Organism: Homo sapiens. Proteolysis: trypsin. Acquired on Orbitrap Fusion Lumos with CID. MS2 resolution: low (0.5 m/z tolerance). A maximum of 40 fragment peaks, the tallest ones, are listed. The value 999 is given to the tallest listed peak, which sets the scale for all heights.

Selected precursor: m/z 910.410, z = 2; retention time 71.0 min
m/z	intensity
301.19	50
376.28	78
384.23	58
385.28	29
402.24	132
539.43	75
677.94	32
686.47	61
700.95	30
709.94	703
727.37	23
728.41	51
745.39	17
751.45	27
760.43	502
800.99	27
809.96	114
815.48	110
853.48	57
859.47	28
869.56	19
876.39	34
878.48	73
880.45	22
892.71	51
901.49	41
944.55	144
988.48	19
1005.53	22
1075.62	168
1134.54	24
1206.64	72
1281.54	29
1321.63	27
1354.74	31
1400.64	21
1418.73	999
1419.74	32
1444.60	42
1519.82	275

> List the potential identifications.
NSVTPDMMEEM[Oxidation]YK[TMT6plex] [0.99]

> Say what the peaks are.
376.28: y1 +K[TMT6plex]; 539.43: y2 +Y; 686.47: y3 +M[Oxidation]; 815.48: y4 +E; 944.55: y5 +E; 1075.62: y6 +M; 1206.64: y7 +M; 1321.63: y8 +D; 1418.73: y9 +P; 709.94: y9++; 1519.82: y10 +T; 760.43: y10++; 809.96: y11++ +V; 853.48: y12++ +S; 301.19: b3 +NSV; 402.24: b4 +T; 745.39: b7 +PDM; 876.39: b8 +M; 1005.53: b9 +E; 1134.54: b10 +E; 1281.54: b11 +M[Oxidation]; 1444.60: b12 +Y; 1400.64: y9-H2O; 700.95: y9-H2O++; 751.45: y10-H2O++; 800.99: y11-H2O++; 384.23: b4-H2O; 727.37: b7-H2O; 728.41: b7-NH3; 859.47: b8-NH3; 988.48: b9-NH3; 901.49: prec-H2O++; 1419.74: y9 M+1

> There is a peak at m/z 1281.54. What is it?
That peak, m/z 1281.54, is b11: the first 11 residues (NSVTPDMMEEM), charge 1+.

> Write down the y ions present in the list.
y1, y2, y3, y4, y5, y6, y7, y8, y9, y10, y11 and y12.